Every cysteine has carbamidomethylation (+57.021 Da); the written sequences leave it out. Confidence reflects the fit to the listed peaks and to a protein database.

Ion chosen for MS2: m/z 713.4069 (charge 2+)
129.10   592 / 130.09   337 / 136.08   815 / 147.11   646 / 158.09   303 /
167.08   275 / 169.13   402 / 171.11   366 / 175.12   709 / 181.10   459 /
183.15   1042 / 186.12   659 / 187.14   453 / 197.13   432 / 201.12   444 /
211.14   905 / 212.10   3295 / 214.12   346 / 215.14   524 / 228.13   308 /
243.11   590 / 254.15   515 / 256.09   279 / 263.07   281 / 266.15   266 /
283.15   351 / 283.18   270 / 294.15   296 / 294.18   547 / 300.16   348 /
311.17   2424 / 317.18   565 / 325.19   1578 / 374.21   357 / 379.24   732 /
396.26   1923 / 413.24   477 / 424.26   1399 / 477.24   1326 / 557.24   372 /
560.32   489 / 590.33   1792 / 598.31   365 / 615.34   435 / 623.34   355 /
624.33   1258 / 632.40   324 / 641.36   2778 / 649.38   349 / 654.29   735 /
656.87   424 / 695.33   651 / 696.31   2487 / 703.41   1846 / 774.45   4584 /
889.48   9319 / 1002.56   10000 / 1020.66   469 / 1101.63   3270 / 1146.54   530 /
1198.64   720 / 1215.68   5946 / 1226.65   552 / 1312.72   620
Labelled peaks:
ion	m/z
y1	175.12
y4	477.24
y5	590.33
y6	703.41
y7	774.45
y8	889.48
y9	1002.56
y10	1101.63
y11	1215.68
y12	1312.72
y12++	656.87
b2	211.14
b3	325.19
b4	424.26
y1-NH3	158.09
y11-NH3	1198.64
a2	183.15
a4	396.26
internal-NV-CO	186.12
internal-LS	201.12
internal-PN	212.10
internal-NV	214.12
internal-IDA	300.16
internal-PNV	311.17
internal-IDAL	413.24
Putative peptide: LPNVIDALLSTNR [confident, 99%]
PTMs: none
Molecular formula: C62H108N18O20
Calculated monoisotopic mass: 1424.7987 Da
Precursor error: +0.4 ppm
Matched intensity: 71%
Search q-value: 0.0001

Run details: Conditions of this sample: organism: Cuerna striata; material: spermatostyles (pooled from several males); extract: SDS-PAGE gel slice, in-gel tryptic digest; fraction: gel slice 3. The sample was digested using trypsin. The instrument in this experiment was Orbitrap Fusion Lumos.